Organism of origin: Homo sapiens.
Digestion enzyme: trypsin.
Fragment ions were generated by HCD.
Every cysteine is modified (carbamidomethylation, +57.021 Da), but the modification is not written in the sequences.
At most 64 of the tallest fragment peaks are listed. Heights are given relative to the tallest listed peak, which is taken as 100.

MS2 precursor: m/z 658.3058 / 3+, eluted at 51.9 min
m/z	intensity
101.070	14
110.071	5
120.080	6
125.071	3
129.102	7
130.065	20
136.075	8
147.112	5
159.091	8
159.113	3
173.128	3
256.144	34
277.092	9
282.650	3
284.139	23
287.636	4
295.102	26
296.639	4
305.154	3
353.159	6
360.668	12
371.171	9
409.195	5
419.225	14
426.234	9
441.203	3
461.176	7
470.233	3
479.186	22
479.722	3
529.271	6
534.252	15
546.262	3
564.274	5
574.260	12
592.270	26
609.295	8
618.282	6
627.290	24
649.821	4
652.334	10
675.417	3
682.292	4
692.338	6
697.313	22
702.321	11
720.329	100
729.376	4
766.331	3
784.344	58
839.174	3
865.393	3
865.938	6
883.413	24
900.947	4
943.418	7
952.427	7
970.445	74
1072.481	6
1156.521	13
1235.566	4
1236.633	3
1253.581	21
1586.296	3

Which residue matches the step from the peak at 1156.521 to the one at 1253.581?
They sit 97.060 apart, and that matches proline (P) (residue mass 97.053).

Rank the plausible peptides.
[+42.0106]-HDPSLQPWSVSYDGGSAK (confidence 99%)

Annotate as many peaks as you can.
147.112 y1, 419.225 y5, 534.252 y6, 697.313 y7, 784.344 y8, 883.413 y9, 970.445 y10, 1156.521 y11, 1253.581 y12, 627.290 y12++, 295.102 b2, 479.186 b4, 592.270 b5, 296.639 b5++, 720.329 b6, 360.668 b6++, 409.195 b7++, 129.102 y1-H2O, 766.331 y8-H2O, 952.427 y10-H2O, 1235.566 y12-H2O, 618.282 y12-H2O++, 277.092 b2-H2O, 461.176 b4-H2O, 574.260 b5-H2O, 287.636 b5-H2O++, 702.321 b6-H2O, 1072.481 b9-H2O, 564.274 a5, 692.338 a6, 256.144 int PW-CO, 284.139 int PW, 353.159 int PWS-H2O, 371.171 int PWS, 426.234 int PSLQ, 101.070 Imm-Q, 110.071 Imm-H, 136.075 Imm-Y, 159.091 Imm-W

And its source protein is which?
Carbonic anhydrase 3 (CA3, P07451), residues 40 to 57.